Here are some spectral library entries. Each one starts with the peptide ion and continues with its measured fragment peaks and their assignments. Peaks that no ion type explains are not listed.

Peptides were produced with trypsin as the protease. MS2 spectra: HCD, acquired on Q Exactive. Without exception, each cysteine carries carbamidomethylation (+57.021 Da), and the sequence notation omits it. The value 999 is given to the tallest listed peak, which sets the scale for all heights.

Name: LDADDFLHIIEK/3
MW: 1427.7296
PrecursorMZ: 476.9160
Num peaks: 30
110.0710 260 H immonium
120.0804 766 F immonium
129.1017 422 y1-H2O
130.0854 469 y1-NH3
147.1119 573 y1
159.0755 941 int. DA-CO
187.0705 740 int. DA
201.1223 821 a2
229.1164 841 b2
251.1485 158 int. LH
258.1431 318 y2-H2O
276.1536 440 y2
302.0963 529 int. DAD
364.2323 281 int. LHI
378.1252 133 int. DDF
389.2365 588 y3
417.1212 278 int. DADD
450.2677 254 y7^2
502.3185 435 y4
507.7817 322 y8^2
565.2935 473 y9^2
600.8159 755 y10^2
639.3773 999 y5
649.3201 125 y11-H2O^2
658.3259 743 y11^2
752.4601 618 y6
899.5194 277 y7
927.4039 286 b8
1040.4984 110 b9
1129.5746 136 y9
Assignment confidence: high, 99%

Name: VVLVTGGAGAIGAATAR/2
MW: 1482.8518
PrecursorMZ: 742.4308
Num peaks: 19
171.1482 187 a2
175.1180 227 y1
185.1638 146 int. VL-CO
199.1431 599 b2
201.1223 135 int. VT
213.1584 138 int. VL
312.2263 676 b3
383.2991 86 a4
411.2947 129 b4
546.2979 257 y6
659.3809 184 y7
730.4180 91 y8
787.4379 415 y9
858.4777 144 y10
915.4965 250 y11
972.5168 608 y12
1073.5632 999 y13
1172.6321 239 y14
1285.7220 84 y15
Assignment confidence: high, 99%

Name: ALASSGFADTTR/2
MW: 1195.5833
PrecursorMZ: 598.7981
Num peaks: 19
86.0966 899 L/I immonium
120.0805 126 F immonium
157.1328 999 a2
158.0916 612 y1-NH3
159.0763 143 int. AS
175.1180 426 y1
185.1275 979 b2
256.1641 234 b3
315.2004 117 a4
343.1958 94 b4
377.2137 157 y3
418.6967 120 y8-H2O^2
492.2375 113 y4
563.2751 251 y5
710.3430 175 y6
767.3637 417 y7
854.3911 505 y8
941.4263 561 y9
1012.4667 694 y10
Assignment confidence: high, 99%

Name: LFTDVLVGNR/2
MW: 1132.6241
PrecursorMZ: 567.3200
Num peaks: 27
86.0967 664 L/I immonium
120.0804 584 F immonium
175.1181 110 y1
217.0807 64 int. TD
233.1635 839 a2
249.1223 37 int. FT
261.1584 333 b2
289.1600 34 y2
316.1476 86 int. TDV
346.1391 31 int. FTD-H2O
346.1808 314 y3
362.2078 63 b3
364.1485 47 int. FTD
429.2311 59 int. TDVL
445.2495 369 y4
463.2166 21 int. FTDV
477.2326 62 b4
501.7692 179 y9-H2O^2
548.3013 33 a5
558.3333 561 y5
558.8078 48 precursor-NH3^2
576.2996 60 b5
657.4006 316 y6
772.4255 291 y7
873.4726 999 y8
1002.5317 34 y9-H2O
1020.5397 124 y9
Assignment confidence: high, 99%

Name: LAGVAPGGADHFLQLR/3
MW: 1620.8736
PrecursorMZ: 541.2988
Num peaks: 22
120.0805 187 F immonium
129.1018 154 int. GV-CO
157.0966 97 int. GV
157.1328 306 a2
171.1119 56 int. VA
175.1182 155 y1
185.1277 244 b2
228.1331 166 int. AGV
242.1486 164 b3
299.1705 67 int. AGVA
398.1650 80 int. PGGAD
528.7812 63 y9^2
557.2911 136 y10^2
596.8115 58 y11-H2O^2
605.8170 999 y11^2
632.3308 59 y12-H2O^2
641.3356 387 y12^2
676.4130 63 y5
719.3818 111 y14^2
813.4712 119 y6
1113.5752 65 y10
1210.6267 129 y11
Assignment confidence: high, 99%

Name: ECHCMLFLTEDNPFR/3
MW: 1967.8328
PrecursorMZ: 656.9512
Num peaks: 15
175.1182 253 y1
215.1381 89 int. LT
419.2369 282 y3
533.2807 405 y4
648.3066 524 y5
700.1973 117 b5-H2O
718.2071 196 b5
777.3488 432 y6
813.2736 122 b6-H2O
831.2874 373 b6
878.3954 999 y7
978.3573 388 b7
991.4807 277 y8
1091.4424 78 b8
1138.5481 93 y9
Assignment confidence: high, 99%